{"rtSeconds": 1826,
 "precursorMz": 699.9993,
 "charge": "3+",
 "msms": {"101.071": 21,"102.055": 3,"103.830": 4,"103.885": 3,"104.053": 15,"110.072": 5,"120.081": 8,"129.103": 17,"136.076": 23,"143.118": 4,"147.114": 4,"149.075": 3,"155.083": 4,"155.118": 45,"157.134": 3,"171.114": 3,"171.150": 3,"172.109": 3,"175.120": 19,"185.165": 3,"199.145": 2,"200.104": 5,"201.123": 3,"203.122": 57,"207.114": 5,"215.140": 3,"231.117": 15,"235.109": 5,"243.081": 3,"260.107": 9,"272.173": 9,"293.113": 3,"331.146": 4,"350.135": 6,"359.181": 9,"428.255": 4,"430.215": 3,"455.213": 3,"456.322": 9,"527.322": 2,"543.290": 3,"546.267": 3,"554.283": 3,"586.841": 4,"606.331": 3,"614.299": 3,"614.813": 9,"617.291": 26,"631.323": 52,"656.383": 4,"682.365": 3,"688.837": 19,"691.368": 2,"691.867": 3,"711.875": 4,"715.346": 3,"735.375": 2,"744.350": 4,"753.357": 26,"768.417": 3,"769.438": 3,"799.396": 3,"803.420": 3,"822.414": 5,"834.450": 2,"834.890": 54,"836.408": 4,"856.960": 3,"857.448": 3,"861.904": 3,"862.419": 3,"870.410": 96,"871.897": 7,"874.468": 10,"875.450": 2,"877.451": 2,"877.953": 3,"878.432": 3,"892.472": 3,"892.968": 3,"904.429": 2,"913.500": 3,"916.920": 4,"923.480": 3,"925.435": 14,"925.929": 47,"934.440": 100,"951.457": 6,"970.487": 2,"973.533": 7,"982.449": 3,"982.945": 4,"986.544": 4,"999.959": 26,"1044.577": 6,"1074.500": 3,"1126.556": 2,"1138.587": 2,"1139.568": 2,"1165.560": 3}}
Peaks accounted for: 175.12 y1; 614.30 y4; 715.35 y5; 546.27 y8++; 631.32 y10++; 688.84 y11++; 753.36 y12++; 834.89 y13++; 870.41 y14++; 934.44 y15++; 999.96 y16++; 231.12 b2; 359.18 b3; 430.22 b4; 1074.50 y8-NH3; 744.35 y12-H2O++; 861.90 y14-NH3++; 925.44 y15-H2O++; 925.93 y15-NH3++; 203.12 a2; 143.12 internal GL-CO; 171.11 internal GL; 172.11 internal QA-CO; 200.10 internal QA; 207.11 internal AY-CO; 235.11 internal AY; 260.11 internal MQ; 293.11 internal YE; 331.15 internal MQA; 101.07 imm(Q); 102.06 imm(E); 104.05 imm(M); 120.08 imm(F); 136.08 imm(Y)
Best match: VMQAYEDGLRGYTYFER
Certainty: 99%
Theoretical neutral mass: 2096.9626 Da
Intensity explained: 67%
Bond coverage: 11 of 16
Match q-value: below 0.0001
Species: Nitratidesulfovibrio vulgaris

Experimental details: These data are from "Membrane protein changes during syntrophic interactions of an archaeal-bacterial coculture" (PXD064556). The study's record names Nitratidesulfovibrio vulgaris str. Hildenborough and Methanococcus maripaludis S2. Peptides were generated by digestion with trypsin. Instrument used: Orbitrap Exploris 480. Fragmentation used: HCD.